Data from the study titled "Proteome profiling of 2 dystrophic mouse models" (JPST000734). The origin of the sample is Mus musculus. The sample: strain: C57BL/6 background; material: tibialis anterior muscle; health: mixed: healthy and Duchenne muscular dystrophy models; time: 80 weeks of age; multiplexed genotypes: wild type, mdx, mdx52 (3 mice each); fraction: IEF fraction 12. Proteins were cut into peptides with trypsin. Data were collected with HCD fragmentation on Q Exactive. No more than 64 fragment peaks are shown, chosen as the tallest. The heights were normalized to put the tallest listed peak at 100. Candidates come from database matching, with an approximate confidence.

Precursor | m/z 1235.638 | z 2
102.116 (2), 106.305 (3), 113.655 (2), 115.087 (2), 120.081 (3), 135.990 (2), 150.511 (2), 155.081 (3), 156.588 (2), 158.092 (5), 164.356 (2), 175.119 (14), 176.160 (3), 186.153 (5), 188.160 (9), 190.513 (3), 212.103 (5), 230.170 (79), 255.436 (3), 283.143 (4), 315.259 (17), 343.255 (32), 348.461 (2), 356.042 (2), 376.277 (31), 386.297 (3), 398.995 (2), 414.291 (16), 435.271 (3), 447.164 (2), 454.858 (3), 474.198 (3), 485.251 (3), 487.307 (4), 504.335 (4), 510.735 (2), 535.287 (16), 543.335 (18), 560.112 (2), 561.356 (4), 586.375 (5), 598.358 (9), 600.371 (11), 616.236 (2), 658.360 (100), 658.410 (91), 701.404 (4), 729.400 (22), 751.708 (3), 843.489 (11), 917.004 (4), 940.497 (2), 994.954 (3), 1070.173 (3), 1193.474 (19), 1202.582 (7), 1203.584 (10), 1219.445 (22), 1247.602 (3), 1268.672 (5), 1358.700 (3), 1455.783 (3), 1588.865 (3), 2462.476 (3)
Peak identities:
  376.277 y1
  504.335 y2
  561.356 y3
  658.410 y4
  843.489 y6
  1268.672 y11
  343.255 b1
  414.291 b2
  543.335 b3
  658.360 b4
  729.400 b5
  940.497 b7
  1202.582 b9
  487.307 y2-NH3
  315.259 a1
  386.297 a2
  701.404 a5
  155.081 int. GP
  212.103 int. PN
  283.143 int. APN
  474.198 int. PNFD
  120.081 immonium F
  230.170 cleaved tag
  1203.584 b9 M+1
Peptide call: (+229.16)-LAEDAPNFDGPAAEGQPGQK(+229.16) - very strong
Modifications: a TMT 6/10/11-plex tag on the N-terminus and a TMT 6/10/11-plex tag on K20
Formula: C102[13C]8H170N26[15N]2O36
Calculated mass: 2469.2542 Da
Share of listed intensity explained: 71%